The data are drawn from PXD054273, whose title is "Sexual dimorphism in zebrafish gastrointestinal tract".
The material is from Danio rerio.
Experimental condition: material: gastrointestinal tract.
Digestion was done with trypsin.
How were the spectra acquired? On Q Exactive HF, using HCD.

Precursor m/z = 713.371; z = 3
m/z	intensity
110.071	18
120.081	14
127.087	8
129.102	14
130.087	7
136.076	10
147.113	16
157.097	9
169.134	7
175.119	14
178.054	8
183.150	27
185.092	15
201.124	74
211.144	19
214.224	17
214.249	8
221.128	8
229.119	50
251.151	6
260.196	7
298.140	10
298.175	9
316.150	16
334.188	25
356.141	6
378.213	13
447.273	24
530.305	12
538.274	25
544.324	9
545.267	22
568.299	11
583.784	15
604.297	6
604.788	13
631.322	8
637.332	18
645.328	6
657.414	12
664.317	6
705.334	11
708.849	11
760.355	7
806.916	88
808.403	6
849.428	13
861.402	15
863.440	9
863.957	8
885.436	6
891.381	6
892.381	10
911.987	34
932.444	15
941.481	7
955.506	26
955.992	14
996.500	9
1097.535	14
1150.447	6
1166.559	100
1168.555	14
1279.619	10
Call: DLSPLPVHIPHATDDQVQR
Confidence: almost certain
Formula: C93H148N28O30; Calculated monoisotopic mass: 2137.0916 Da; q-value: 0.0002; Protein: 2-hydroxyacyl-CoA lyase 2 (ilvbl, Q6NV04); Residues: 246-264; Taxon: Danio rerio; Order not shown by the fragments: D1-L2, P6-V7, P10-H11, Q16-Q18
Explained peaks: 110.07 -> imm(H), 157.10 -> internal SP-CO, 175.12 -> y1, 183.15 -> internal PL-CO, 185.09 -> internal SP, 201.12 -> a2, 211.14 -> internal PL, 229.12 -> b2, 251.15 -> internal HI, 298.14 -> b3-H2O, 298.18 -> internal LSP, 316.15 -> b3, 334.19 -> internal PVH, 447.27 -> internal LPVH, 530.31 -> y4, 544.32 -> internal PLPVH, 583.78 -> y10++, 631.32 -> y11-H2O++, 637.33 -> y17+++, 645.33 -> y5, 708.85 -> y12++, 760.36 -> y6, 806.92 -> y14++, 861.40 -> y7, 863.44 -> y15++, 911.99 -> y16++, 932.44 -> y8, 955.51 -> y17++, 1166.56 -> y10, 1279.62 -> y11